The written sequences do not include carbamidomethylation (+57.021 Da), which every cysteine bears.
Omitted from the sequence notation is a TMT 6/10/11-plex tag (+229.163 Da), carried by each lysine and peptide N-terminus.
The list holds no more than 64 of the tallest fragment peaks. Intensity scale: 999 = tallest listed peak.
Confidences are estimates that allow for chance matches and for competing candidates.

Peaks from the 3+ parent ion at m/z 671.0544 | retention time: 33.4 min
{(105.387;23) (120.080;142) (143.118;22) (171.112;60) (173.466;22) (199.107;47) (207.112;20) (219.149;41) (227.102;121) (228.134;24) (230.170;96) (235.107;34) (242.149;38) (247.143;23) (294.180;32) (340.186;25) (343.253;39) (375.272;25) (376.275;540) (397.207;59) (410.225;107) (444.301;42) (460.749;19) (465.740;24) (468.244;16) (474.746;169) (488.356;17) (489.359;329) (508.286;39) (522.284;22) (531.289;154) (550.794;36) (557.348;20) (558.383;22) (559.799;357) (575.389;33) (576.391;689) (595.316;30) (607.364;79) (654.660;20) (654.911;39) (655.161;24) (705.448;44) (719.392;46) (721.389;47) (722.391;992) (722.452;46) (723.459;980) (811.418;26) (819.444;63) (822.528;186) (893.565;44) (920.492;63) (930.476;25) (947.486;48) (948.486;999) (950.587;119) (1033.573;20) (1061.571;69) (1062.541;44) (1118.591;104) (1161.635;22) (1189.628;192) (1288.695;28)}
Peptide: ITYDPELGAVFSIK
Certainty: 99%
PTMs: only the fixed ones
Molecular formula: C89[13C]8H153N17[15N]2O26
Calculated mass: 2010.1443 Da
Error: -1.5 ppm
Explained intensity: 81%
Protein: Crh-like protein (CTHT_0040700, G0SA20)
Position in protein: 66-79
Taxon: Chaetomium thermophilum
Fragment ions: 376.275 is y1 | 489.359 is y2 | 576.391 is y3 | 723.459 is y4 | 822.528 is y5 | 893.565 is y6 | 950.587 is y7 | 343.253 is b1 | 444.301 is b2 | 607.364 is b3 | 722.391 is b4 | 819.444 is b5 | 948.486 is b6 | 1061.571 is b7 | 1118.591 is b8 | 1189.628 is b9 | 1288.695 is b10 | 558.383 is y3-H2O | 705.448 is y4-H2O | 930.476 is b6-H2O | 920.492 is a6 | 1033.573 is a7 | 1161.635 is a9 | 143.118 is int LG-CO | 171.112 is int LG | 199.107 is int PE-CO | 207.112 is int FS-CO | 219.149 is int VF-CO | 227.102 is int PE | 228.134 is int GAV | 235.107 is int FS | 242.149 is int LGA | 247.143 is int VF | 340.186 is int PEL | 397.207 is int PELG | 468.244 is int PELGA | 120.080 is immonium F | 230.170 is cleaved tag

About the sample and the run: The origin of the sample is Thermochaetoides thermophila. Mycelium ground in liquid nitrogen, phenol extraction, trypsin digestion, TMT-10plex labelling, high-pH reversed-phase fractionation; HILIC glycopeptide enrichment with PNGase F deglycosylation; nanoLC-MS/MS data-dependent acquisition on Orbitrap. Sample conditions: strain: CGMCC 3.17990; material: mycelium; medium: CCM medium; time: 3 days growth; temperature: 30, 50 and 55 °C mixed in one TMT set; fraction: 12. The proteins were cleaved with trypsin. Peptides were fragmented with HCD and the spectra were recorded on Q Exactive Plus.